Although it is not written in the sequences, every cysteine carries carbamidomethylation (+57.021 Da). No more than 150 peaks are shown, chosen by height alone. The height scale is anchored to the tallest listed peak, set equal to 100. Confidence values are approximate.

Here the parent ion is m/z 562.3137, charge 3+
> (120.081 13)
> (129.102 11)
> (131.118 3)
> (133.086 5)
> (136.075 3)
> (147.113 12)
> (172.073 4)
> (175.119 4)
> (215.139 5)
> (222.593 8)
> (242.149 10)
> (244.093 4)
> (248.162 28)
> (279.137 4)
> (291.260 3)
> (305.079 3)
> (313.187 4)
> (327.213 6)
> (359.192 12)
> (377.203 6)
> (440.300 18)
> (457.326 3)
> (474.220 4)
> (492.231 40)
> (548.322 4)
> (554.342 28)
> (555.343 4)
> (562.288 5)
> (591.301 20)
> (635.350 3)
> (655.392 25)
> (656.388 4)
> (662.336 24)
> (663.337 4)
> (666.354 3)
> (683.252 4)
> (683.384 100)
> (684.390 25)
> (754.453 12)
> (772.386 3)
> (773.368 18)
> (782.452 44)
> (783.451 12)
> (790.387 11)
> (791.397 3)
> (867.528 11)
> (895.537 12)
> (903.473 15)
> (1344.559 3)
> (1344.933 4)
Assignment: RGLLNEVLQAVN[Deamidated]ETK (prob. 99%)
Modified residues: deamidation on N12; Calculated mass: 1683.9155 Da; Error: +2.2 ppm; Explained intensity: 84%; Bonds covered: 12 of 14; Protein: GTP pyrophosphokinase (relA, O54408); Neutral mass: 1683.919 Da; Residues whose order the peaks leave open: R1-L3
Ions assigned: 683.384 -> b6, 782.452 -> b7, 492.231 -> y4, 248.162 -> y2, 554.342 -> b5, 655.392 -> a6, 684.390 -> b6 isotope, 662.336 -> y6, 591.301 -> y5, 440.300 -> b4, 773.368 -> y7-NH3, 903.473 -> y8, 754.453 -> a7, 147.113 -> y1, 359.192 -> y3-H2O, 895.537 -> b8, 783.451 -> b7 isotope, 129.102 -> y1-H2O, 790.387 -> y7, 242.149 -> int(LQ), 327.213 -> b3, 377.203 -> y3, 244.093 -> int(NE), 663.337 -> y6 isotope, 474.220 -> y4-H2O, 313.187 -> int(LQA), 555.343 -> b5 isotope, 772.386 -> y7-H2O, 791.397 -> y7 isotope, 666.354 -> b6-NH3

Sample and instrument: The digesting enzyme was trypsin. Peptides were fragmented with HCD.